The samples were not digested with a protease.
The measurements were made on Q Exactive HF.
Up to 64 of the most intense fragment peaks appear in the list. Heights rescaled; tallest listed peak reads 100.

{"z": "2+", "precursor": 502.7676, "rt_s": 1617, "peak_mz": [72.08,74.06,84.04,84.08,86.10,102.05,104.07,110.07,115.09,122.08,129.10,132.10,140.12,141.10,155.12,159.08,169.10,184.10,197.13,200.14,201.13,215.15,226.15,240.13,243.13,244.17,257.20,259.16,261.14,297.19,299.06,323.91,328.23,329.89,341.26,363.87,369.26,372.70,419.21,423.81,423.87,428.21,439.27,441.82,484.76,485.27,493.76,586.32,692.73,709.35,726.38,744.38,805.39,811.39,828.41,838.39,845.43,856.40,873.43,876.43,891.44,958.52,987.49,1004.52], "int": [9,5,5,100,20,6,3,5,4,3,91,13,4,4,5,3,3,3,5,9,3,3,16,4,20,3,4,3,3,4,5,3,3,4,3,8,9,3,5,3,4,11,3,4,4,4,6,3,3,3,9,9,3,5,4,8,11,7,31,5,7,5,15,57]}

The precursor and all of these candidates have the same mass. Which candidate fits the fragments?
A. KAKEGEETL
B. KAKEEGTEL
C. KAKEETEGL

B, sequence KAKEEGTEL.

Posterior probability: 0.99
Identified fragments:
| m/z | ion |
|---|---|
| 74.06 | imm T |
| 84.04 | imm E-H2O |
| 84.08 | imm K-NH3 |
| 86.10 | imm L/I |
| 102.05 | imm E |
| 132.10 | y1 |
| 200.14 | b2 |
| 243.13 | y2-H2O |
| 261.14 | y2 |
| 328.23 | b3 |
| 372.70 | b7(2+) |
| 428.21 | b8-H2O(2+) |
| 439.27 | b4-H2O |
| 493.76 | parent-H2O(2+) |
| 586.32 | b5 |
| 726.38 | b7-H2O |
| 744.38 | b7 |
| 805.39 | y7 |
| 845.43 | a8 |
| 856.40 | b8-NH3 |
| 873.43 | b8 |
| 876.43 | y8 |
| 1004.52 | parent |